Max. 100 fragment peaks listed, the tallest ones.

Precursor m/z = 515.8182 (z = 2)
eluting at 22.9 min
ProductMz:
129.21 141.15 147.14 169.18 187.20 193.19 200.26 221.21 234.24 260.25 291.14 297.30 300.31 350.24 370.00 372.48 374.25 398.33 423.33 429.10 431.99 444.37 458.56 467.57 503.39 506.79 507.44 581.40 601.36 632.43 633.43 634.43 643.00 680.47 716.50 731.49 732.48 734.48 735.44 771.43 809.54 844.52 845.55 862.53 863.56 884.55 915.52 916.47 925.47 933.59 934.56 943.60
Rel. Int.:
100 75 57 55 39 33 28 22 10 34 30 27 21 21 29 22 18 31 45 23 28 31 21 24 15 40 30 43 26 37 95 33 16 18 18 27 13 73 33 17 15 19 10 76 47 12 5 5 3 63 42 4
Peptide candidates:
#1 PAKTPIYLK	0.99
Modified residues: none
Calculated monoisotopic mass: 1029.6223 Da
Explained intensity: 63%
Cleavages seen: 7 of 8
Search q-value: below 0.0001
Taxon: Homo sapiens
Measured neutral mass: 1029.622 Da
Identified fragments: 147.14 y1, 260.25 y2, 423.33 y3, 633.43 y5, 734.48 y6, 862.53 y7, 431.99 y7(2+), 933.59 y8, 467.57 y8(2+), 169.18 b2, 297.30 b3, 398.33 b4, 771.43 b7, 884.55 b8, 129.21 y1-18, 716.50 y6-18, 844.52 y7-18, 915.52 y8-18, 141.15 a2, 506.79 parent-18(2+), 634.43 y5 iso1, 735.44 y6 iso1, 863.56 y7 iso1, 934.56 y8 iso1

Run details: Taxon: Homo sapiens. Sample conditions: strain: HEK; material: cell lysate; extract: GFP-Trap immunoprecipitation, on-bead trypsin/LysC digest; time: 2 days after transfection. The digestion used trypsin. Fragmentation was carried out by HCD, with Orbitrap Fusion as the instrument. Fragment m/z values are accurate only to about 0.5.